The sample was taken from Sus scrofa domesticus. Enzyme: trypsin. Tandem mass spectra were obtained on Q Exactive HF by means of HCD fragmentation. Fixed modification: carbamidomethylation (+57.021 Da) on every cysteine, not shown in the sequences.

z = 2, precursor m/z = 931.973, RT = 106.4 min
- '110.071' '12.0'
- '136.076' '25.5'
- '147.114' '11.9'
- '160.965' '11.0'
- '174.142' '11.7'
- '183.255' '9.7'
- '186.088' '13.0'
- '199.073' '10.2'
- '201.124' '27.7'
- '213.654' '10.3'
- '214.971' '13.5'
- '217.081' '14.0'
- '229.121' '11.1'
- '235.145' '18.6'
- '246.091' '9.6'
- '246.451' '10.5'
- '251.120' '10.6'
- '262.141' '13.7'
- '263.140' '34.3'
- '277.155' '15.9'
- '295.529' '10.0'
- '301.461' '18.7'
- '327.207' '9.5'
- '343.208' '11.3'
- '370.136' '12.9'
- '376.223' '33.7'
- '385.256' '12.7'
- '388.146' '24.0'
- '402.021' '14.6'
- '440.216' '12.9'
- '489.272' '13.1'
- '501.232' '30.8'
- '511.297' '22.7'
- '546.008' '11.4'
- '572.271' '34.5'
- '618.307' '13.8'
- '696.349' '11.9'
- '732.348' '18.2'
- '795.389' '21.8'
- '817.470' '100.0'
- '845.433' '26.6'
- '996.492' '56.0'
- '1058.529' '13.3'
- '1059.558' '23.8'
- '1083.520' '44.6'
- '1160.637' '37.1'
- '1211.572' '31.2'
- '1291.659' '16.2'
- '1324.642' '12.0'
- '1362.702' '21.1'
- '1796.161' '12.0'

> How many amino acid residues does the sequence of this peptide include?
Length: 17 residues.

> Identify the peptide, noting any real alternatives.
VYIYLQSPAGMEPAPAR 99%

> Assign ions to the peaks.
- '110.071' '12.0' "unassigned"
- '136.076' '25.5' "immonium Y"
- '147.114' '11.9' "unassigned"
- '160.965' '11.0' "unassigned"
- '174.142' '11.7' "unassigned"
- '183.255' '9.7' "unassigned"
- '186.088' '13.0' "unassigned"
- '199.073' '10.2' "unassigned"
- '201.124' '27.7' "unassigned"
- '213.654' '10.3' "unassigned"
- '214.971' '13.5' "unassigned"
- '217.081' '14.0' "unassigned"
- '229.121' '11.1' "unassigned"
- '235.145' '18.6' "a2"
- '246.091' '9.6' "unassigned"
- '246.451' '10.5' "unassigned"
- '251.120' '10.6' "unassigned"
- '262.141' '13.7' "unassigned"
- '263.140' '34.3' "b2"
- '277.155' '15.9' "unassigned"
- '295.529' '10.0' "unassigned"
- '301.461' '18.7' "unassigned"
- '327.207' '9.5' "unassigned"
- '343.208' '11.3' "y3"
- '370.136' '12.9' "unassigned"
- '376.223' '33.7' "b3"
- '385.256' '12.7' "unassigned"
- '388.146' '24.0' "unassigned"
- '402.021' '14.6' "unassigned"
- '440.216' '12.9' "internal YIY"
- '489.272' '13.1' "unassigned"
- '501.232' '30.8' "unassigned"
- '511.297' '22.7' "y5"
- '546.008' '11.4' "unassigned"
- '572.271' '34.5' "unassigned"
- '618.307' '13.8' "unassigned"
- '696.349' '11.9' "unassigned"
- '732.348' '18.2' "unassigned"
- '795.389' '21.8' "unassigned"
- '817.470' '100.0' "unassigned"
- '845.433' '26.6' "unassigned"
- '996.492' '56.0' "y10"
- '1058.529' '13.3' "unassigned"
- '1059.558' '23.8' "unassigned"
- '1083.520' '44.6' "y11"
- '1160.637' '37.1' "unassigned"
- '1211.572' '31.2' "y12"
- '1291.659' '16.2' "unassigned"
- '1324.642' '12.0' "y13"
- '1362.702' '21.1' "unassigned"
- '1796.161' '12.0' "unassigned"